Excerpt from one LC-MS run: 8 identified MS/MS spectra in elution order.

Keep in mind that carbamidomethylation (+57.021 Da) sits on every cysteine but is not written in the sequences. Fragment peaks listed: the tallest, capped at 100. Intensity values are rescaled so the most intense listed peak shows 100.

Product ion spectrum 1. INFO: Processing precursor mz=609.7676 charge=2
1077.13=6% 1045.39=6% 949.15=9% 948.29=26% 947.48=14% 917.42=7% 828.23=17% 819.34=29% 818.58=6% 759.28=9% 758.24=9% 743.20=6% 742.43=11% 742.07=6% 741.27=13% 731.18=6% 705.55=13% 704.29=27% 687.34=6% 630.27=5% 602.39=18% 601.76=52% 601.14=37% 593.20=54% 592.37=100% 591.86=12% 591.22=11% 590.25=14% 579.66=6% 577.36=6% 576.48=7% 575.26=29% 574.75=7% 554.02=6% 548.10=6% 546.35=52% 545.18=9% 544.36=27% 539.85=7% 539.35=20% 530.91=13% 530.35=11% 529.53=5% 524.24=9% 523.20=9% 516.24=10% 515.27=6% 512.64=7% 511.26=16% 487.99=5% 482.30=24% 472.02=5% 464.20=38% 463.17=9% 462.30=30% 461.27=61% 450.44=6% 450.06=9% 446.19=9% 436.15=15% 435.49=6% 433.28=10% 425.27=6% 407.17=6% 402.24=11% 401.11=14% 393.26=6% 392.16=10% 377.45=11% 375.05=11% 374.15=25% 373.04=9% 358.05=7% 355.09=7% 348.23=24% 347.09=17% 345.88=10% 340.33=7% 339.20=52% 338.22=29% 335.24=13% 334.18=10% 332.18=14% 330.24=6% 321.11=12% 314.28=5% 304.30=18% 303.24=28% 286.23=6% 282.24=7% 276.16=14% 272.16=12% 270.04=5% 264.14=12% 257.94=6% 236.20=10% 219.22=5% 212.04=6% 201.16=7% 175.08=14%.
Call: AAEENNESAQR - 99%
Taxon: Prymnesium parvum
Explained peaks: {"y1": 175.08, "b3": 272.16, "y2-17": 286.23, "y2": 303.24, "y3": 374.15, "b4": 401.11, "y4": 461.27, "b5": 515.27, "y5": 590.25, "precursor-18^2": 601.14, "precursor-17^2": 601.76, "y6-17": 687.34, "y6": 704.29, "b7-17": 741.27, "b7-17 13C": 742.07, "b7": 758.24, "b8-17": 828.23, "y8": 947.48}

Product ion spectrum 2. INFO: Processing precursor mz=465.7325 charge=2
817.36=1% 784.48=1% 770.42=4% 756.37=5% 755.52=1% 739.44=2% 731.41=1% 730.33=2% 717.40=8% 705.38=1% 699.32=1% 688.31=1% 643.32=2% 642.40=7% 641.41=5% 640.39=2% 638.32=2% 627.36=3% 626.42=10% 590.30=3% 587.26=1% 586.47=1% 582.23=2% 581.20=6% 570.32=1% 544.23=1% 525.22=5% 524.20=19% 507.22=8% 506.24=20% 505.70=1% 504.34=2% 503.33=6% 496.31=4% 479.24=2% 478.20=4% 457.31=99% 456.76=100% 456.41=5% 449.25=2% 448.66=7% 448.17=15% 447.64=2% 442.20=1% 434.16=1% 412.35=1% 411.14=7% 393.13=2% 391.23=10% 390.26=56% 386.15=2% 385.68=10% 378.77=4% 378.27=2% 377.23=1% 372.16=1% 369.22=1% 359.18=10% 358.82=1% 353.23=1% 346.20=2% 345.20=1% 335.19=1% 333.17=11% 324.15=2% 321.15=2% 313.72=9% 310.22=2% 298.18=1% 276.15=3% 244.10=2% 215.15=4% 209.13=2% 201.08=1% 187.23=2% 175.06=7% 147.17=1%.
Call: QPDSLGGTR - 99%
Taxon: Prymnesium parvum
Explained peaks: {"y1": 175.06, "y2": 276.15, "b3-17": 324.15, "y3": 333.17, "y4": 390.26, "y4 13C": 391.23, "b4-17": 411.14, "precursor-18^2": 456.76, "y5": 503.33, "y5 13C": 504.34, "b5-17": 524.20, "b5-17 13C": 525.22, "b6-17": 581.20, "b6-17 13C": 582.23, "y6": 590.30, "b8": 756.37}

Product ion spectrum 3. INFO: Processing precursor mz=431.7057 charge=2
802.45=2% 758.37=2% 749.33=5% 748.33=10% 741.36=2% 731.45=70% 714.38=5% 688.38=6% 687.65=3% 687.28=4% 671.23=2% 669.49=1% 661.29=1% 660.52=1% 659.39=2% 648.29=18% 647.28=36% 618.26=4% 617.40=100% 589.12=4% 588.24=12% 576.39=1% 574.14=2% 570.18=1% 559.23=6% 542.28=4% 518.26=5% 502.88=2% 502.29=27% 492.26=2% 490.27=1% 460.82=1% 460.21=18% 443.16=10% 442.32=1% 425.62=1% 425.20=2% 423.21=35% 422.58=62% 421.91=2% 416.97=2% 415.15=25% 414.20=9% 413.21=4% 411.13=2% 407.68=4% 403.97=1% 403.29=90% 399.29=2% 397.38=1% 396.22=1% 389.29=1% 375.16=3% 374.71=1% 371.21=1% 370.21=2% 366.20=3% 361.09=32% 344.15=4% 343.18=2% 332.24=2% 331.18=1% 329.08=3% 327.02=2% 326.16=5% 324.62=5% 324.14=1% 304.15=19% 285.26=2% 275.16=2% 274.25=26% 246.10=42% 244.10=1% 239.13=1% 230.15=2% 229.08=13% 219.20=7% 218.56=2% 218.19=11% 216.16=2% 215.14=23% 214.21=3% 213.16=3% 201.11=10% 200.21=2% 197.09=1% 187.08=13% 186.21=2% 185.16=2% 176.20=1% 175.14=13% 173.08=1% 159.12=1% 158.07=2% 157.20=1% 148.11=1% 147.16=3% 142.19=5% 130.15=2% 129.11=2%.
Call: MNDVVER - 99%
Taxon: Prymnesium parvum
Explained peaks: {"y1": 175.14, "a2": 218.19, "b2-17": 229.08, "b2": 246.10, "y2": 304.15, "b3-17": 344.15, "b3": 361.09, "y6^2": 366.20, "y3": 403.29, "precursor-18^2": 422.58, "b4-17": 443.16, "b4": 460.21, "y4": 502.29, "b5-17": 542.28, "b5": 559.23, "y5": 617.40, "y5 13C": 618.26, "b6": 688.38, "y6-17": 714.38, "y6": 731.45}

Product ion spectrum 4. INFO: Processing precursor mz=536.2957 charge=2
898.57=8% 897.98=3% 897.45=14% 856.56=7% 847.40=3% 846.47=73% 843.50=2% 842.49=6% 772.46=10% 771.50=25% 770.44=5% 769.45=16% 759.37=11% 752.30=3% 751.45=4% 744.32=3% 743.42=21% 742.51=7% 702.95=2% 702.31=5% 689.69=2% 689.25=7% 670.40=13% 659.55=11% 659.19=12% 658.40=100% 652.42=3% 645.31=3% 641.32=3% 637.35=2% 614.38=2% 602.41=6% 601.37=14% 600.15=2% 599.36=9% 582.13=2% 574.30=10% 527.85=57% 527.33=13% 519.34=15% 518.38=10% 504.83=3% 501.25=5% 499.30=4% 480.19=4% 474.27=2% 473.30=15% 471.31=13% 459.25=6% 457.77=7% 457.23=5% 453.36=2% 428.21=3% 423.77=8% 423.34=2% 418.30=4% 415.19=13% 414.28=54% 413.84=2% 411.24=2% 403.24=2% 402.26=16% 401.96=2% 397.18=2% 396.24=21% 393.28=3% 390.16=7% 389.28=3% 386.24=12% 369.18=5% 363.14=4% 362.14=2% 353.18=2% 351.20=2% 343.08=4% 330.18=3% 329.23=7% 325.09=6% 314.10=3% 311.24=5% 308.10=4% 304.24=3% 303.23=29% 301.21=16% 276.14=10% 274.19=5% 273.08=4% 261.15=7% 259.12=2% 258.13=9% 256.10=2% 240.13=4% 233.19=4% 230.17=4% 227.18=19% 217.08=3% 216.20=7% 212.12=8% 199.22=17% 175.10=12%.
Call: ASAALGQAVQR - 99%
Taxon: Prymnesium parvum
Explained peaks: {"y1": 175.10, "b3-18": 212.12, "b3": 230.17, "b4": 301.21, "y2": 303.23, "y7^2 or a5": 386.24, "b5-18": 396.24, "b5-18 13C": 397.18, "y3": 402.26, "y3 13C": 403.24, "b5": 414.28, "b5 13C": 415.19, "b6-18": 453.36, "b6": 471.31, "y4": 473.30, "y4 13C": 474.27, "precursor-18^2": 527.33, "b7": 599.36, "y5": 601.37, "y5 13C": 602.41, "b8-18": 652.42, "y6": 658.40, "b8": 670.40, "b9-18": 751.45, "b9": 769.45, "b9 13C": 770.44, "y7": 771.50, "y7 13C": 772.46, "y8": 842.49, "y8 13C": 843.50, "b10": 897.45}

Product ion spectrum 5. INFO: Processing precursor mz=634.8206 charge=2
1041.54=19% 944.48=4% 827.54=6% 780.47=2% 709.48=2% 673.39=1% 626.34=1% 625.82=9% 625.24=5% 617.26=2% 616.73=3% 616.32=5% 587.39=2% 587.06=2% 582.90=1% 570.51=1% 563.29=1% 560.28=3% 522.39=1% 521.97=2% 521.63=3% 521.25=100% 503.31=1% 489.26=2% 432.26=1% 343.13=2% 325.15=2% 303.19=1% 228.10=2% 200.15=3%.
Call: NLPPSSIAGPCR - 99%
Taxon: Prymnesium parvum
Explained peaks: {"a2": 200.15, "b3": 325.15, "y3": 432.26, "y4": 489.26, "y10^2": 521.25, "y5": 560.28, "precursor-18^2": 625.82, "b7": 709.48, "b8": 780.47, "y9": 944.48, "y10": 1041.54}

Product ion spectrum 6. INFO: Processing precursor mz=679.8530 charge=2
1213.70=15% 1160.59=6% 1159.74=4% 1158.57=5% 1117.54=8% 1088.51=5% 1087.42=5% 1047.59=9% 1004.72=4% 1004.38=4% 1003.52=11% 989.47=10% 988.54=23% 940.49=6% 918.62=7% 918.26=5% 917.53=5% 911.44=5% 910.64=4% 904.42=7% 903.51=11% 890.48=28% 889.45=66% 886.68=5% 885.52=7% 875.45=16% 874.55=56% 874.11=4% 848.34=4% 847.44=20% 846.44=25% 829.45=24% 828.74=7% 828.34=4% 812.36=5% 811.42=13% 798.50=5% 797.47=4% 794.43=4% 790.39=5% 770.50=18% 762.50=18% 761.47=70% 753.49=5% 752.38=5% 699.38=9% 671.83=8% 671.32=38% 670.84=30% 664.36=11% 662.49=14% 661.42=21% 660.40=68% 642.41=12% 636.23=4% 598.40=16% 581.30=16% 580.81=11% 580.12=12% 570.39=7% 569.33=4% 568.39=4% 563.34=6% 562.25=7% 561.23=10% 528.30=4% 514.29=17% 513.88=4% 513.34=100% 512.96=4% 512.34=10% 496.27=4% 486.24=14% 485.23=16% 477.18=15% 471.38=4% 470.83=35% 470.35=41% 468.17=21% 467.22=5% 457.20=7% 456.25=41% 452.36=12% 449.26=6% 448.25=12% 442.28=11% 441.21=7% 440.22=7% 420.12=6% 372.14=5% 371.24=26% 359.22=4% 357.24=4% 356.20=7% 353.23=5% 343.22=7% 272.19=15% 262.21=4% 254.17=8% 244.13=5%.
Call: LGANELTFGPSPR - 99%
Taxon: Prymnesium parvum
Explained peaks: {"y2-18": 254.17, "y2": 272.19, "b4": 356.20, "y3": 359.22, "y4": 456.25, "b5-18": 467.22, "b5-17": 468.17, "b5": 485.23, "y5-17": 496.27, "y5": 513.34, "a6": 570.39, "b6-17": 581.30, "b6": 598.40, "y6-18": 642.41, "y6": 660.40, "y6 13C": 661.42, "precursor-18^2": 671.32, "b7": 699.38, "y7": 761.47, "y7 13C": 762.50, "b8-17": 829.45, "b8": 846.44, "y8": 874.55, "y8 13C": 875.45, "b9-18": 885.52, "b9-18 13C": 886.68, "b9": 903.51, "b9 13C": 904.42, "y9": 1003.52, "y9 13C": 1004.38, "y10": 1117.54}

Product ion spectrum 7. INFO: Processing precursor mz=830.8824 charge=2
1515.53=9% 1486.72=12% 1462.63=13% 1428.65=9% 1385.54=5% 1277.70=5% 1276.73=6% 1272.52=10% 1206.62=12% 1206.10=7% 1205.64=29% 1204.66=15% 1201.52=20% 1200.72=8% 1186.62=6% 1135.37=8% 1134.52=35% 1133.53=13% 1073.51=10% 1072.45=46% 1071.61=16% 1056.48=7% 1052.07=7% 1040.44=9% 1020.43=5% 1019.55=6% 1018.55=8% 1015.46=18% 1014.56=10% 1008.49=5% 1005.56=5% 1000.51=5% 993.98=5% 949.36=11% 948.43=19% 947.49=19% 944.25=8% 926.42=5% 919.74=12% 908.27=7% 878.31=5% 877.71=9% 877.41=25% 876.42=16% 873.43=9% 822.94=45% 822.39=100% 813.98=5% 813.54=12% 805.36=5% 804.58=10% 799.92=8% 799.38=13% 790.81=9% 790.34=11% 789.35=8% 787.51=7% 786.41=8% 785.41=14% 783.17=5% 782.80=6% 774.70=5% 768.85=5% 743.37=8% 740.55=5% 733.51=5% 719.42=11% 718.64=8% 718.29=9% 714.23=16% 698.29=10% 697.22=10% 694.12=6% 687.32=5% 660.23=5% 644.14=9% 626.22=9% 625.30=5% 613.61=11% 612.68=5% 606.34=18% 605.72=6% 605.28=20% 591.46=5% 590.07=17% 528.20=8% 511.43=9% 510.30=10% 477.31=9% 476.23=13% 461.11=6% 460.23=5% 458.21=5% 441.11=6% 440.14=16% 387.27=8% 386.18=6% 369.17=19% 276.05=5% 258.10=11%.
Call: QADAAADAASAIEAEEK - 99%
Taxon: Prymnesium parvum
Explained peaks: {"y2-18": 258.10, "y2": 276.05, "b4-17": 369.17, "b4": 386.18, "y3-18": 387.27, "b5-17": 440.14, "b5-17 13C": 441.11, "y4-18": 458.21, "y4": 476.23, "b6": 528.20, "y5": 605.28, "b7-18": 625.30, "b7-17": 626.22, "b8-17": 697.22, "b8": 714.23, "y6": 718.29, "b9": 785.41, "b9 13C": 786.41, "y7": 789.35, "y8": 876.42, "b11-17": 926.42, "y9": 947.49, "y10-18": 1000.51, "y10": 1018.55, "y10 13C": 1019.55, "b12": 1056.48, "y11": 1133.53, "y12-18": 1186.62, "y12": 1204.66, "b15": 1385.54}

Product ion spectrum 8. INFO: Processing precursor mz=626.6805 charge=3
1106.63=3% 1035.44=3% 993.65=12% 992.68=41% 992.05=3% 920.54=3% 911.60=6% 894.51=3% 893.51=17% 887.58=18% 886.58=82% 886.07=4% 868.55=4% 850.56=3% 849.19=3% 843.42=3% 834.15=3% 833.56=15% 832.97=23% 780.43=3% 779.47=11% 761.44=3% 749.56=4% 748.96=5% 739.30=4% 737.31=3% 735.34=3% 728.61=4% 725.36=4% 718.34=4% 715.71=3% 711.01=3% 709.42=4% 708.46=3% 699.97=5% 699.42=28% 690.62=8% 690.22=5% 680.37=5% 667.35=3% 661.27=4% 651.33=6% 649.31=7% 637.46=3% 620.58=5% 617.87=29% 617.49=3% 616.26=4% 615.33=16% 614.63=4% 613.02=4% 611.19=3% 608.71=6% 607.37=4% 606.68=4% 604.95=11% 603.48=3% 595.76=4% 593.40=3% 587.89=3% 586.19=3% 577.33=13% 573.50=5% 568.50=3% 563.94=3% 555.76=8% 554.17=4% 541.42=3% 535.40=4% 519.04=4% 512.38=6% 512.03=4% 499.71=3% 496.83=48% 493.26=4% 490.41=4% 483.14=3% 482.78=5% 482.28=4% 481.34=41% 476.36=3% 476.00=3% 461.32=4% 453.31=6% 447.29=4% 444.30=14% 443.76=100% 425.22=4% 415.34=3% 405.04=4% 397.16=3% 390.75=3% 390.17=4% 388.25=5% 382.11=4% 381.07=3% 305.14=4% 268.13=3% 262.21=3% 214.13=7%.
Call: AAAPAVPAPFVPVLTAEEK - 99%
Taxon: Prymnesium parvum
Explained peaks: {"b3": 214.13, "y8^2": 443.76, "y4": 476.36, "b6": 481.34, "b6 13C": 482.28, "b11^2": 496.83, "y5": 577.33, "y11^2": 615.33, "y13^2": 699.42, "y16^2": 832.97, "y8": 886.58, "y8 13C": 887.58, "b10": 893.51, "b10 13C": 894.51, "b11": 992.68, "b11 13C": 993.65}

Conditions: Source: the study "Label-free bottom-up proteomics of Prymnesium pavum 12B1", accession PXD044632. The sample was obtained from Prymnesium parvum. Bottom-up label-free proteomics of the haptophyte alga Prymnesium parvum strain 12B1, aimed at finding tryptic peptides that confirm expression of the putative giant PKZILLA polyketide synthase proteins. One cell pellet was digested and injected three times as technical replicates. Sample details: strain: 12B1; material: lyophilized cell pellet; extract: tryptic peptides (urea/SDS lysate). enzyme=trypsin. MS instrument: Orbitrap Fusion | fragmentation: CID. Fragments were measured at unit resolution, so match them within 0.5 m/z.